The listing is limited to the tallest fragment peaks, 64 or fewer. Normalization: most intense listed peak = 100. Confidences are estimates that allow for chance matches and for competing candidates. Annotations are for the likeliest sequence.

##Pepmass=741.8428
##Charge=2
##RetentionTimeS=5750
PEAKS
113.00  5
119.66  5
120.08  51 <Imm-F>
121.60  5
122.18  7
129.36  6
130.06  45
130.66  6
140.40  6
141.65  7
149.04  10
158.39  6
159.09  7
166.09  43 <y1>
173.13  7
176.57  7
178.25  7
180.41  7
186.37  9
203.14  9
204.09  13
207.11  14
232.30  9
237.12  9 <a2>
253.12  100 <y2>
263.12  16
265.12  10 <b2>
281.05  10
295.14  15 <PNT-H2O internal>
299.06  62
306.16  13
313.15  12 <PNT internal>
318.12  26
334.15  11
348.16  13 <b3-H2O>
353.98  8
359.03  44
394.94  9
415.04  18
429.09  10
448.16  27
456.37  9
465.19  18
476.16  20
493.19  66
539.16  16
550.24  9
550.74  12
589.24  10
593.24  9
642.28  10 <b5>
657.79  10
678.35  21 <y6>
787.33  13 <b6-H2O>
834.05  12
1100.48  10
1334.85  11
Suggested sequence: YTTFEYPNTISF
Estimated confidence: 85%
Modifications: none; Formula: C71H95N13O22; Mass error: -0.3 ppm; Matched intensity: 31%; Cleavages seen: 5 of 11; Species: Equus caballus; Precursor neutral mass: 1481.671 Da; Specificity: one end was not made by the enzyme

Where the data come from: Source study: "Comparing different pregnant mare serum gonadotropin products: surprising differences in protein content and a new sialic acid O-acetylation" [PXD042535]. The sample was sourced from Equus caballus. The study compares the protein composition and the site-specific N-glycosylation of four commercial pregnant mare serum gonadotropin (equine chorionic gonadotropin) products by proteomics. Each product is one run, analysed for protein identification and glycopeptides. 50 µg of each product digested by modified FASP (3K MWCO filter, DTT reduction, iodoacetamide alkylation) with trypsin or GluC for 16 h, C18 ZipTip desalting; LC-MS/MS on Q Exactive. Sample details: material: pregnant mare serum gonadotropin product; product: company C. The enzyme used for digestion was trypsin. These spectra were measured on Q Exactive.